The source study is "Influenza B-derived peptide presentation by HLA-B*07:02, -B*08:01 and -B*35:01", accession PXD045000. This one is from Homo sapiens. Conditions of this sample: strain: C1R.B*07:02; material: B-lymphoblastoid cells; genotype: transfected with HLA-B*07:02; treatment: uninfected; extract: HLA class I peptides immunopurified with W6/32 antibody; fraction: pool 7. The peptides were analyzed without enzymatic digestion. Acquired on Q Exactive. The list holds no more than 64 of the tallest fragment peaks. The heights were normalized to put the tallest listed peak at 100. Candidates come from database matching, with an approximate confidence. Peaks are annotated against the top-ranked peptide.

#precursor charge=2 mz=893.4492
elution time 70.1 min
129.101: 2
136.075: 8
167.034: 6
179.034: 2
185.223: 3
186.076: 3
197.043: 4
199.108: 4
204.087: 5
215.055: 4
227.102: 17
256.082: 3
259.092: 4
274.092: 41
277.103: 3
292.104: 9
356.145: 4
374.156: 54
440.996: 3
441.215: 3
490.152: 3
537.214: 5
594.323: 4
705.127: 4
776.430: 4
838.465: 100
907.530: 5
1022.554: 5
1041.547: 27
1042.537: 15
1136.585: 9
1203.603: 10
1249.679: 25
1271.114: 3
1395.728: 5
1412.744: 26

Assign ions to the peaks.
277.103 = y2, 374.156 = y3, 537.214 = y4, 594.323 = b5, 907.530 = b8, 1022.554 = b9, 1136.585 = b10, 1249.679 = b11, 1412.744 = b12, 259.092 = y2-H2O, 356.145 = y3-H2O, 776.430 = b7-H2O, 1395.728 = b12-NH3, 136.075 = immonium Y

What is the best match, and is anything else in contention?
IETLHSLIDNLYPEE
P(correct): 0.99
Alternative assignments: none in contention

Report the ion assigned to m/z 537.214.
At m/z 537.214 the ion is y4, which denotes the last 4 residues (YPEE), charge 1+.

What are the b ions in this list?
b5, b8, b9, b10, b11 and b12.